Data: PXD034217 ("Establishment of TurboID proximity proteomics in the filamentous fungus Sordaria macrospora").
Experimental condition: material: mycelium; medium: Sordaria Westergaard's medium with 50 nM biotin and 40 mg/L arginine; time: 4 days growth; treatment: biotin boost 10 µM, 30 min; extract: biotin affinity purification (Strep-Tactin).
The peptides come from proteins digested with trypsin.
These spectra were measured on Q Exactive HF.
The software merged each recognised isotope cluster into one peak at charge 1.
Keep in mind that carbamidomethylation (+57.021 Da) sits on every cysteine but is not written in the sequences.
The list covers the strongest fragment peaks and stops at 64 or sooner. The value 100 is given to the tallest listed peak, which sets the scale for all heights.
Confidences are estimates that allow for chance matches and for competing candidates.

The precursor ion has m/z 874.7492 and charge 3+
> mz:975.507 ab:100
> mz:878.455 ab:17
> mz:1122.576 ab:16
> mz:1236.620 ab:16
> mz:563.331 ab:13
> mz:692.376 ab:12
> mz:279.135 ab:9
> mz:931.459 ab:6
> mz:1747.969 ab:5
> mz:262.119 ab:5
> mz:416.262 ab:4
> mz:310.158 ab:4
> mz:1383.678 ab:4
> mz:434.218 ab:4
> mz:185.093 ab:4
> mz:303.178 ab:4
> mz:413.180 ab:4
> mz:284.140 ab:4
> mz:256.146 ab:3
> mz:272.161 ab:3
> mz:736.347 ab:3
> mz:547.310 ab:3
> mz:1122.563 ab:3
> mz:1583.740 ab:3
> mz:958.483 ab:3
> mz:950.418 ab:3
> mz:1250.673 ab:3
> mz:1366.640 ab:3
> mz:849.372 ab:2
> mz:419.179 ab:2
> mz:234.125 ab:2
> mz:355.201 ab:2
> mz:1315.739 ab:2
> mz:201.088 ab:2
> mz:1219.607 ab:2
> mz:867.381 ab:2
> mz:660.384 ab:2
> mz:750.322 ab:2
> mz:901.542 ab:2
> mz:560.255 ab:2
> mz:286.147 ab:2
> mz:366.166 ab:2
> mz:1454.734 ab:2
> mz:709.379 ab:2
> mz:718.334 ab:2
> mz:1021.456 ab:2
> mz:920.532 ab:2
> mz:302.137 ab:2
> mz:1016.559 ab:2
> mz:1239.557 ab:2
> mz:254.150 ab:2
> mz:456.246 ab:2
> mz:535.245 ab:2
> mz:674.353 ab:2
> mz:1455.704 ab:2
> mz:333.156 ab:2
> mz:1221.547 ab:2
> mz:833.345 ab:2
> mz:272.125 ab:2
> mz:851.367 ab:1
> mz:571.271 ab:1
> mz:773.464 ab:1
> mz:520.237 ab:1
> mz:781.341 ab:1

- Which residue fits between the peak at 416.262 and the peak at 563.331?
  Spacing 147.069 -> phenylalanine (F), residue mass 147.068.

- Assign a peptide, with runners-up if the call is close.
  AVTTTDFMTAEAFNFPWEFLQR
Confidence: confident

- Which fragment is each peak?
  201.09 AE internal
234.13 FN-CO internal
254.15 b3-H2O
256.15 PW-CO internal
262.12 FN internal
272.13 AEA internal
272.16 b3
284.14 PW internal
302.14 TAE internal
303.18 y2
333.16 AFN internal
355.20 b4-H2O
413.18 PWE internal
416.26 y3
419.18 TTTD internal
456.25 b5-H2O
560.26 FPWE internal
563.33 y4
571.27 b6-H2O
692.38 y5
736.35 b7
878.46 y6
958.48 y7-NH3
975.51 y7
1122.58 y8
1221.55 b12-H2O
1236.62 y9
1239.56 b12
1383.68 y10
1454.73 y11

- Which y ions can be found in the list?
  y2, y3, y4, y5, y6, y7, y8, y9, y10 and y11.

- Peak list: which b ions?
  b3, b7 and b12.

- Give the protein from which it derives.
  GMP synthase [glutamine-hydrolyzing] (SMACR_09163, A0A8S8ZY63), residues 492 to 513.

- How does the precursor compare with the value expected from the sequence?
  We calculate m/z 874.7493, so the error is -0.1 ppm.